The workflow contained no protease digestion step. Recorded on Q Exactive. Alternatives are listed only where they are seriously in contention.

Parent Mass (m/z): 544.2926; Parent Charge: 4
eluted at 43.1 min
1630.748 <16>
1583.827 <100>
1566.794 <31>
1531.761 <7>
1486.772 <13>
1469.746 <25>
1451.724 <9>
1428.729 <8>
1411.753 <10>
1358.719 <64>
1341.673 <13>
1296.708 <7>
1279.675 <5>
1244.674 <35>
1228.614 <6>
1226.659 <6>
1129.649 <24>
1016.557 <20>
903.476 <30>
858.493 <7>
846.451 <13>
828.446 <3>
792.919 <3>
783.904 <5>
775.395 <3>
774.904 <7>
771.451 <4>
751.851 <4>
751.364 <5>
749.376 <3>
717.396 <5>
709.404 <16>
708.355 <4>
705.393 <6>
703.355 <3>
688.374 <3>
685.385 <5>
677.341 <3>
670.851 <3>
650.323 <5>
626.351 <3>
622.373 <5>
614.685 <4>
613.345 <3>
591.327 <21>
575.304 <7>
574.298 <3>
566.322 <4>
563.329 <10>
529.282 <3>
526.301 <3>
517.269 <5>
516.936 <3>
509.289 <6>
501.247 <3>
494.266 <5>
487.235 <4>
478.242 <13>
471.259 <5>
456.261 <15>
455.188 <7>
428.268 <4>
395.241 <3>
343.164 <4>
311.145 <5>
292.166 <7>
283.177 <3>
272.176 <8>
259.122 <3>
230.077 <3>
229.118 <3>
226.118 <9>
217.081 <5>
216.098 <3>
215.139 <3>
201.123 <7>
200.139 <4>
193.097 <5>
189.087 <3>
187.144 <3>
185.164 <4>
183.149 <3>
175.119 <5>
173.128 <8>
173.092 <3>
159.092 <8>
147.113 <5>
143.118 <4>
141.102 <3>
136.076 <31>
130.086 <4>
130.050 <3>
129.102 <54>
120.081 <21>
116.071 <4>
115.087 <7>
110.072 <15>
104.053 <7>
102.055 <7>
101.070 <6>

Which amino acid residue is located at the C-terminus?
Phenylalanine, written F.

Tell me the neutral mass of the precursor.
Taking the proton mass 1.00728 off the m/z and then multiplying by 4 gives 2173.141 Da.

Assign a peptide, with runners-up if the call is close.
YKWIPQNDLLGHSKTRAF (confidence 98%)

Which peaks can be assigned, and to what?
ion	m/z
y14	1583.83
y12	1358.72
y11	1244.67
imm Y	136.08
y14-17	1566.79
y8	903.48
y13-17	1469.75
y10	1129.65
imm F	120.08
b4	591.33
y9	1016.56
y6	709.40
imm H	110.07
y7	846.45
y13	1486.77
b3	478.24
y12-17	1341.67
a4	563.33
internal PQ	226.12
imm W	159.09
b2	292.17
internal PQND	455.19
internal DL-28	201.12
imm Q	101.07
y11-18	1226.66
y5	622.37
y14-17^2	783.90
y4	494.27
internal KWI	428.27
y12-18^2	670.85
b4-17	574.30
internal ND	230.08
internal DL	229.12
y7-18	828.45
b5	688.37

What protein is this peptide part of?
UDP-glucuronosyltransferase (Ugt2b34, Q8K154), residues 357 to 374.